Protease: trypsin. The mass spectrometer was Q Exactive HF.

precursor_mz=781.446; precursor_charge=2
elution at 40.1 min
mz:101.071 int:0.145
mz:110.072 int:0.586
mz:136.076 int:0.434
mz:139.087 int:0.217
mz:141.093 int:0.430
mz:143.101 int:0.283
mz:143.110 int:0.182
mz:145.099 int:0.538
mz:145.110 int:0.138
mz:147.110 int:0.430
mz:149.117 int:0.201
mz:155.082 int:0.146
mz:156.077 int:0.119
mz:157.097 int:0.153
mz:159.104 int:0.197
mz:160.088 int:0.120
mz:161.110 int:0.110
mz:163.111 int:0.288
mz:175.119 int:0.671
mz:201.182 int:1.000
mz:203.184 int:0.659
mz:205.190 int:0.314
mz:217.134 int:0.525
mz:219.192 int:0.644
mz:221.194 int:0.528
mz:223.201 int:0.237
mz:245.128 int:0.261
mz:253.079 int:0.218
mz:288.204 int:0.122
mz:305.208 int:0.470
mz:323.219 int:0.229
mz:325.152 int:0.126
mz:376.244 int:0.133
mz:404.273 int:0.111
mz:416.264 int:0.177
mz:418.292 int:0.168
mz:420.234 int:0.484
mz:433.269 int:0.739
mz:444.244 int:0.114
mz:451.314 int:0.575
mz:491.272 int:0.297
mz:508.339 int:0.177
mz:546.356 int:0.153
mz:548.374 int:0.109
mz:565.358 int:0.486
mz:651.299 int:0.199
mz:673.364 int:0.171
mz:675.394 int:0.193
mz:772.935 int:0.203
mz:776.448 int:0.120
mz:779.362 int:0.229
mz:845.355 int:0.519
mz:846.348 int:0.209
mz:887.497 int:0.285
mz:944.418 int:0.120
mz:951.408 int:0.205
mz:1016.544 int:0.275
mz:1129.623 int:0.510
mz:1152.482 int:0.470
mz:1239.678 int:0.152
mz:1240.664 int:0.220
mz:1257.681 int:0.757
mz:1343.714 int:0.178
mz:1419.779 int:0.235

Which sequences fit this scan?
[iTRAQ8plex]-QLETIQEQLR (prob. 99%)

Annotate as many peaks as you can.
y1 175.12, y2 288.20, y3 416.26, y5 673.36, y7 887.50, y8 1016.54, y9 1129.62, b1 433.27, b2 546.36, b3 675.39, b4 776.45, parent-NH3++ 772.94, immonium Q 101.07

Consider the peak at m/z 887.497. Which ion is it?
Assignment for m/z 887.497: y7, i.e. the last 7 residues (TIQEQLR), charge 1+.

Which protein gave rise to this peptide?
Putative CAP-Gly domain-containing linker protein 1 isoform X2 (C7M84_017223, A0A3R7SKL6), residues 467 to 476.

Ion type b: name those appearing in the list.
b1, b2, b3 and b4.

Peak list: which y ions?
y1, y2, y3, y5, y7, y8 and y9.